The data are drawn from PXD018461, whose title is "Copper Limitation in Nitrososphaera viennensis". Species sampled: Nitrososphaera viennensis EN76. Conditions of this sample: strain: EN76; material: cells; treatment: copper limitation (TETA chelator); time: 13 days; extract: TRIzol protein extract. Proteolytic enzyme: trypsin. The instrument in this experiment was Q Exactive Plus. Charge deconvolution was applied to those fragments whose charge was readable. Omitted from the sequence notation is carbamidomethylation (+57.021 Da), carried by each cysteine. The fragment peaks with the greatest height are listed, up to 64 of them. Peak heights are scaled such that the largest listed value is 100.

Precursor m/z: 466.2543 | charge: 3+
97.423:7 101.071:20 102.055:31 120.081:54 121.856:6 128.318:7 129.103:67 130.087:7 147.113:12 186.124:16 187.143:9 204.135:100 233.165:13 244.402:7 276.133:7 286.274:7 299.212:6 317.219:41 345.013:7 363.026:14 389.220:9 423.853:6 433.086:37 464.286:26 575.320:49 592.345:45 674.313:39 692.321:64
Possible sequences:
1. KFGEETLQFIGK	0.99
Modified residues: none | Elemental formula: C65H101N15O19 | Precursor error: +0.9 ppm | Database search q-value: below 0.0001 | Protein's organism: Nitrososphaera viennensis | Precursor neutral mass: 1395.741 Da | Order taken from the database: K1-T6
Annotation: {"y1": 147.113, "y2": 204.135, "y3": 317.219, "y4": 464.286, "y5": 592.345, "b6": 692.321, "y1-H2O": 129.103, "y1-NH3": 130.087, "y2-H2O": 186.124, "y5-NH3": 575.320, "b6-H2O": 674.313, "internal QF": 276.133, "internal LQF": 389.220, "immonium Q": 101.071, "immonium E": 102.055, "immonium F": 120.081}